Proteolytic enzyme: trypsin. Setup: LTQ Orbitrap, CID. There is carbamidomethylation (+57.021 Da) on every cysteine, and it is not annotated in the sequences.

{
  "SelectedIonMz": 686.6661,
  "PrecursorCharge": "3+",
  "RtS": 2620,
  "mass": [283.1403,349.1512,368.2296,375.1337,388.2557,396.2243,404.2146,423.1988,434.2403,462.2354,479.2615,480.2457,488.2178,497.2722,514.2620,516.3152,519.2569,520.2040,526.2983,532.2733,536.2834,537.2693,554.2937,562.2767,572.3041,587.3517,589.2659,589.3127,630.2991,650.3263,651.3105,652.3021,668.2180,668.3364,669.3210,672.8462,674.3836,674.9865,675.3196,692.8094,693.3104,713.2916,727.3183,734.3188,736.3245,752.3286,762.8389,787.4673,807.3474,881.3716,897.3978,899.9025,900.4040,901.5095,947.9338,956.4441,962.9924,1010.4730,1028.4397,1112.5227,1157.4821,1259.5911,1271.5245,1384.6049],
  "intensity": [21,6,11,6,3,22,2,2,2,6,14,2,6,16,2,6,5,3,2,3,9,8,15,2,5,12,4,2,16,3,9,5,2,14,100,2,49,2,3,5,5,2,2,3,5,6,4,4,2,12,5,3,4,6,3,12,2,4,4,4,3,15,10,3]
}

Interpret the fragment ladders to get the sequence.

With a charge of 3+, the precursor at m/z 686.6661 amounts to 2056.976 Da as a neutral molecule.

Take water plus a proton (19.018) as the start and read the y series from the C-terminus:
y(n) 388.2557: +369.2379 = an unresolved gap
y(n) 516.3152: +128.0595 = Q
y(n) 587.3517: +71.0365 = A
y(n) 674.3836: +87.0319 = S
y(n) 787.4673: +113.0837 = L/I
y(n) 901.5095: +114.0422 = N
MH+ - last y ion: 1156.47 = an unresolved gap

b ions in order from the N-terminus, measured from a proton (1.007):
b(n) 375.1337: +374.1264 = an unresolved gap
b(n) 488.2178: +113.0841 = L/I
b(n) 589.2659: +101.0481 = T
b(n) 752.3286: +163.0627 = Y
b(n) 881.3716: +129.0430 = E
b(n) 1028.4397: +147.0681 = F
b(n) 1157.4821: +129.0424 = E
b(n) 1271.5245: +114.0424 = N
b(n) 1384.6049: +113.0804 = L/I

Result: [374.1264]LTYEFENLSAQ[369.2379], incomplete where a mass is shown. L = Leu or Ile.

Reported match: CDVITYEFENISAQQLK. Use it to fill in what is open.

374.1264: C[+57.0215]DV, 374.126 by calculation
369.2379: QLK, 369.238 by calculation
Peptide mass: 2056.978 Da (calculated).

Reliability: 99%
Peak labels: b3 (375.1337), y3 (388.2557), b4 (488.2178), y4 (516.3152), int EFEN (520.2040), y5 (587.3517), b5 (589.2659), y10^2 (589.3127), y6 (674.3836), b6-18 (734.3188), b6 (752.3286), y7 (787.4673), b7 (881.3716), y8 (901.5095), b8 (1028.4397), b9 (1157.4821), b10 (1271.5245), b11 (1384.6049)